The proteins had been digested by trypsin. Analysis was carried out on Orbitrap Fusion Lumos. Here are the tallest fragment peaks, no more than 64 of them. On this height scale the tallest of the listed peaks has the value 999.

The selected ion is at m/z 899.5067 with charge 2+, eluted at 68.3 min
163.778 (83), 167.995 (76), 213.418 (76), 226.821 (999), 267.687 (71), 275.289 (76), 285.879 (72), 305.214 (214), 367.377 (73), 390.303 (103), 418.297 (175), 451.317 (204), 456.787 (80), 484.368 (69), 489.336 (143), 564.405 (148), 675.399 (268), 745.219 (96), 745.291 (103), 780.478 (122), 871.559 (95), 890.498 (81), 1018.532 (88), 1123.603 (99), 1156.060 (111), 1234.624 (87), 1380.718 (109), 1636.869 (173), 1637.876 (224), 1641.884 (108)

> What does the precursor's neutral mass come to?
Computed: 1796.999 Da. Method: (m/z − 1.00728) × 2.

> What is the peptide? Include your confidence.
[TMTpro]-IAADIDDSELK[TMTpro]
Confidence in the match: 0.99

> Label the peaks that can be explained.
305.214 is intact tag; 390.303 is a1; 418.297 is b1; 451.317 is y1; 489.336 is b2; 564.405 is y2; 675.399 is b4; 780.478 is y4; 890.498 is precursor-H2O^2; 1018.532 is b7; 1123.603 is y7; 1234.624 is b9; 1380.718 is y10

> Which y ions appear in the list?
y1, y2, y4, y7 and y10.